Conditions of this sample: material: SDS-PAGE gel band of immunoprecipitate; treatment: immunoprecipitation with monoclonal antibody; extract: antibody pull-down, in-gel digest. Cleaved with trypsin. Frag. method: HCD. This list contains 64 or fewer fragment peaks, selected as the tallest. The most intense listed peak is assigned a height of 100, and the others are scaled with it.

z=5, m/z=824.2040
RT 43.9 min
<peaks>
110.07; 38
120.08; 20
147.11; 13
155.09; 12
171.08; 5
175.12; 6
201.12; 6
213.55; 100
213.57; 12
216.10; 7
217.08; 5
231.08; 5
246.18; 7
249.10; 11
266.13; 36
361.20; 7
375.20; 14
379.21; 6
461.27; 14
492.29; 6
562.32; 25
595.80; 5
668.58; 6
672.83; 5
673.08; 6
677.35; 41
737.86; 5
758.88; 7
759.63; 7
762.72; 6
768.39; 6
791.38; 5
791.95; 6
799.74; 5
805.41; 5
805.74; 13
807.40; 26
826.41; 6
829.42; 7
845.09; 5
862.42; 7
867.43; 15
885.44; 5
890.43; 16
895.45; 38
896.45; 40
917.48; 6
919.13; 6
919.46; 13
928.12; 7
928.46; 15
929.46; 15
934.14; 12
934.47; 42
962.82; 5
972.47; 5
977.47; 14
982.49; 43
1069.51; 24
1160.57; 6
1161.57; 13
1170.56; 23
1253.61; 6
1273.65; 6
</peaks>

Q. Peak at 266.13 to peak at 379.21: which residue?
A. Gap: 113.08 | Match: leucine or isoleucine (L/I) | Residue mass: 113.08

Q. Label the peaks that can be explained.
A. 110.07 imm. H | 120.08 imm. F | 147.11 y1 | 201.12 int. IS | 216.10 int. SQ | 217.08 int. DT | 246.18 y2 | 249.10 b2-NH3 | 266.13 b2 | 361.20 b3-H2O | 379.21 b3 | 461.27 y4 | 492.29 b4 | 562.32 y5 | 672.83 b12²⁺ | 677.35 y6 | 762.72 b20³⁺ | 805.41 b21³⁺ | 807.40 b7 | 867.43 b23³⁺ | 895.45 y8 | 896.45 b24³⁺ | 934.14 b25³⁺ | 982.49 y9 | 1069.51 y10 | 1170.56 y11

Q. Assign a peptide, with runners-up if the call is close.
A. HQLLEADISAHEDRLKDLNSQADSLM(ox)TSSAFDTSQVK
Probability: 0.99
Probably co-isolated: NFILDQTNVSAAAQR, 2+, precursor 824.43. Ions: 175.12 y1 | 375.20 b3 | 917.48 y9 | 1160.57 y11 | 1273.65 y12